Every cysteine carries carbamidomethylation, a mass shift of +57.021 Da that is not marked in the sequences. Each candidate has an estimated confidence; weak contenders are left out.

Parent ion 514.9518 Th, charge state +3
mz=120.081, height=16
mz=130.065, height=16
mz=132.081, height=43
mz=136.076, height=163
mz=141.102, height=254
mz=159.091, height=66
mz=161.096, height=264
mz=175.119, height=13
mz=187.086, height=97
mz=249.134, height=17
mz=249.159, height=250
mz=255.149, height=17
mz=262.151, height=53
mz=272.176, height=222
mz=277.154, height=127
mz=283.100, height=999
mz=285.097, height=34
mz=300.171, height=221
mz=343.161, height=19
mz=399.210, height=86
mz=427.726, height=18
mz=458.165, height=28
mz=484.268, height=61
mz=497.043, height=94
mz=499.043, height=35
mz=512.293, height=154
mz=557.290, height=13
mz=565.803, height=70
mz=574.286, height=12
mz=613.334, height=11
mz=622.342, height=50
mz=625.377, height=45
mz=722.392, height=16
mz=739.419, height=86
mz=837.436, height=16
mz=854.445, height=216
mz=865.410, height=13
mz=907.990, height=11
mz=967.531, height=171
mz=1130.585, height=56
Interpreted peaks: Y immonium = 136.076, W immonium = 159.091, y1 = 175.119, IY-CO internal = 249.159, y2 = 262.151, a2 = 272.176, IY internal = 277.154, b2 = 300.171, IDN internal = 343.161, y3 = 399.210, y7^2 = 427.726, y8^2 = 484.268, y4 = 512.293, y9-NH3^2 = 557.290, y9^2 = 565.803, y10-H2O^2 = 613.334, y10^2 = 622.342, y5 = 625.377, y6-NH3 = 722.392, y6 = 739.419, y7 = 854.445, y8 = 967.531, y9 = 1130.585
Assignment: LWIYIDNILHSR
Confidence in the match: near certain
PTMs: none | Molecular formula: C73H111N19O18 | Calculated monoisotopic mass: 1541.8354 Da | Precursor mass error: -1.2 ppm | Explained intensity: 53% | From protein: Unhealthy ribosome biogenesis protein 2 homolog (URB2, Q14146) | Residues: 70-81 | Protein's organism: Homo sapiens | Residues whose order the peaks leave open: L1-W2

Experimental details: Sample origin: Homo sapiens. Experimental condition: method: label-free. Enzyme used for proteolysis: trypsin. Acquired with HCD fragmentation.